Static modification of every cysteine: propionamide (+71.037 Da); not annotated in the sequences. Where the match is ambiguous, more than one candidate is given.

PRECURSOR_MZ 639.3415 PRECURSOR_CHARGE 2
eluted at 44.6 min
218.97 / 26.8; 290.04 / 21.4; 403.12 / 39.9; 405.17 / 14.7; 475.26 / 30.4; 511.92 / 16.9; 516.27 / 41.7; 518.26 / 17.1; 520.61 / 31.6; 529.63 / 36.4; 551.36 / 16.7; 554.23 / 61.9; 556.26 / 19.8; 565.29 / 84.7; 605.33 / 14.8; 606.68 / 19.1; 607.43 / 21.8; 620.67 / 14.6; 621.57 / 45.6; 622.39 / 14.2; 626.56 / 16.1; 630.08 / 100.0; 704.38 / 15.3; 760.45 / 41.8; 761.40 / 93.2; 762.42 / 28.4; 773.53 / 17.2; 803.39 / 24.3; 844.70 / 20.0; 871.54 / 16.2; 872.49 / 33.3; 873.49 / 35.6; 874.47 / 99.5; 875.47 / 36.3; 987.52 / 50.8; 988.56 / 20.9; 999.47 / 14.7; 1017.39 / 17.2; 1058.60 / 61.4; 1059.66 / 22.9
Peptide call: GLSM[Oxidation]LDAVTIGGK [99%]
Modifications: oxidation on M4; Elemental formula: C54H96N14O19S; Precursor error: -1.0 ppm; Matched intensity: 30%
Identified fragments:
475.26  y5
760.45  y8
873.49  y9
554.23  y11^2
405.17  b4
518.26  b5
704.38  b7
803.39  b8
1017.39  b10
556.26  y6-18
999.47  b10-18
605.33  a6
630.08  precursor-18^2

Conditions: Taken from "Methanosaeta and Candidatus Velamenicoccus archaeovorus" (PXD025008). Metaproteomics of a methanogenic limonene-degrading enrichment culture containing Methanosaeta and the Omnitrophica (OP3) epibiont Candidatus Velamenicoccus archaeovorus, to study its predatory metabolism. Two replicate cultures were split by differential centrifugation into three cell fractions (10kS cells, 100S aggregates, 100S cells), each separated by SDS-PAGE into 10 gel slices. The sample: run type: fraction series; organism: Methanosaeta and Candidatus Velamenicoccus archaeovorus (enrichment culture); material: cells; medium: methanogenic medium with limonene as carbon source; extract: 10 000 S pellet (10kS cells); fraction: gel slice 02. Protein digestion was performed with trypsin. Instrument: LTQ Orbitrap Velos, CID. Fragment masses are of low resolution, good to about 0.5 m/z.